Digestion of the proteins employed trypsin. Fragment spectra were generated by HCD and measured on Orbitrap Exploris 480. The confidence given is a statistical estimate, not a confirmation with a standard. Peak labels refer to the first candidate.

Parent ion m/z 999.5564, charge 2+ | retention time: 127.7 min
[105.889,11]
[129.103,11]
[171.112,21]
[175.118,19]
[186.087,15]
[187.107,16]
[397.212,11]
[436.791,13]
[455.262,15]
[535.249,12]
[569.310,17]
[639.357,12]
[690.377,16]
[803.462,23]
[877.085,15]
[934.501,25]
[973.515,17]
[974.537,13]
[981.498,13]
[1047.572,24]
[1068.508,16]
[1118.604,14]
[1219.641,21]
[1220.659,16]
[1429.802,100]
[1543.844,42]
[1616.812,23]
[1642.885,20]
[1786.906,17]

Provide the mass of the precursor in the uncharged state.
Computed: 1997.098 Da. Method: (m/z − 1.00728) × 2.

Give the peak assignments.
y1+ (175.118); y6+ (690.377); y7+ (803.462); y8+ (934.501); y9+ (1047.572); y13+ (1429.802); y14+ (1543.844); b2+ (171.112); b5+ (455.262); b6+ (569.310); internal-GQ (186.087)

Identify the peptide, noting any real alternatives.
{"GLGQVNPLTALMLSDLVTR": "99%"}

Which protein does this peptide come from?
DUF1402 family protein (RL0052, Q1MNB2, Rhizobium johnstonii), residues 193 to 211; number of other genes with the same peptide: 14.

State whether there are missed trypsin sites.
Zero.

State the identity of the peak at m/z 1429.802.
m/z 1429.802, ion y13+, the last 13 residues (PLTALMLSDLVTR), charge 1+.